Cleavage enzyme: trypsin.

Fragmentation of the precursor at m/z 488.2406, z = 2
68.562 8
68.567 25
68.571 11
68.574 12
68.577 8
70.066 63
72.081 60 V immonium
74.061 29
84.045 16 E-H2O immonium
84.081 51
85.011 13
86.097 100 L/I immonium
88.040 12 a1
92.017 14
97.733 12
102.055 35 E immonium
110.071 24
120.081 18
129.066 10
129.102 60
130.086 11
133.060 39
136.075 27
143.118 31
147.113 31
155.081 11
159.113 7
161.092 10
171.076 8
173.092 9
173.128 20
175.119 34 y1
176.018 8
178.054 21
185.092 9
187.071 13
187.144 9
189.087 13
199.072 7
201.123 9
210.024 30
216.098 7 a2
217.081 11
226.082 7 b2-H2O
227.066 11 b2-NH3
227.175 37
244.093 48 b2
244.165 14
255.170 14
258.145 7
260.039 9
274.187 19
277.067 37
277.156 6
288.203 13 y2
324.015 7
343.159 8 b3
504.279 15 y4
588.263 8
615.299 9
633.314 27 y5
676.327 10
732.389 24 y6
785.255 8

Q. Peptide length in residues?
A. Its length is 8 residues.

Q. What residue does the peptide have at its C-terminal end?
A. Arginine, written R.

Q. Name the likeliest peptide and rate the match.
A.
1. DQVESELR | 99%